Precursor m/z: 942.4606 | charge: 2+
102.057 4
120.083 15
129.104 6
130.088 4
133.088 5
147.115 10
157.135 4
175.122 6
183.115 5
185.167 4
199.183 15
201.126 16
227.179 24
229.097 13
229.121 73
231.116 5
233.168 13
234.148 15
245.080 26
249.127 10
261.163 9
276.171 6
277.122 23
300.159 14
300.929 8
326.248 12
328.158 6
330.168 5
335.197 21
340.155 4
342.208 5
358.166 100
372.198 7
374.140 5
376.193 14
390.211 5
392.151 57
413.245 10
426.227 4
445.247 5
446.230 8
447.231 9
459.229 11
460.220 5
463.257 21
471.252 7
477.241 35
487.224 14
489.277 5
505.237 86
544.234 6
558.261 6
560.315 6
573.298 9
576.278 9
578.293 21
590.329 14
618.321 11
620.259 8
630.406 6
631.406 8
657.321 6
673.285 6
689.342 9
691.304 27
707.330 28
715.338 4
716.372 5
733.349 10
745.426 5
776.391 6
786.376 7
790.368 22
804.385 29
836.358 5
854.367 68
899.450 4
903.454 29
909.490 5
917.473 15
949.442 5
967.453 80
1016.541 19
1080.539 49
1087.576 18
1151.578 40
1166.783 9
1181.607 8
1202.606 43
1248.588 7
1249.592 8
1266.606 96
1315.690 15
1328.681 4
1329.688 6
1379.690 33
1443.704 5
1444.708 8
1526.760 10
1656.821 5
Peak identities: 147.115 = y(1) +K; 234.148 = y(2) +S; 335.197 = y(3) +T; 463.257 = y(4) +Q; 707.330 = y(6) +ED; 854.367 = y(7) +M[+15.9949]; 967.453 = y(8) +I; 1080.539 = y(9) +L; 1151.578 = y(10) +A; 1266.606 = y(11) +D; 1379.690 = y(12) +I; 1526.760 = y(13) +F; 229.121 = b(2) +ID; 358.166 = b(3) +E; 505.237 = b(4) +F; 618.321 = b(5) +I; 733.349 = b(6) +D; 804.385 = b(7) +A; 917.473 = b(8) +L; 129.104 = y(1)-18; 130.088 = y(1)-17; 445.247 = y(4)-18; 446.230 = y(4)-17; 790.368 = y(7)-64; 836.358 = y(7)-18; 903.454 = y(8)-64; 949.442 = y(8)-18; 1016.541 = y(9)-64; 1087.576 = y(10)-64; 1202.606 = y(11)-64; 1248.588 = y(11)-18; 1315.690 = y(12)-64; 340.155 = b(3)-18; 487.224 = b(4)-18; 715.338 = b(6)-18; 786.376 = b(7)-18; 201.126 = a(2); 330.168 = a(3); 477.241 = a(4); 590.329 = a(5); 776.391 = a(7); 199.183 = LI-28 internal; 227.179 = LI internal; 233.168 = FI-28 internal; 245.080 = DE internal; 249.127 = EF-28 internal; 261.163 = FI internal; 277.122 = EF internal; 300.159 = IDA internal; 374.140 = DEF-18 internal; 376.193 = FID internal; 392.151 = DEF internal; 413.245 = IDAL internal; 447.231 = FIDA internal; 102.057 = imm. E; 120.083 = imm. F; 1249.592 = y(11)-18 isotope
Leading candidate: IDEFIDALIM[+15.9949]EDQTSK (very strong)
Elemental formula: C81H130N18O31S; Monoisotopic mass: 1882.8870 Da; Matched intensity: 81%; From protein: Peptide chain release factor 1 (prfA, A0A1D2KDG6); Location: 335-350; Neutral mass: 1882.907 Da

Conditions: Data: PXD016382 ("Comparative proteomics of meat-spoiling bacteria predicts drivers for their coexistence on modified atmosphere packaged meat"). Experimental condition: material: bacterial cells; medium: meat simulation medium; time: exponential growth phase. Digestion enzyme: trypsin. The mass spectrometer used was Q Exactive HF-X, with HCD as the fragmentation method.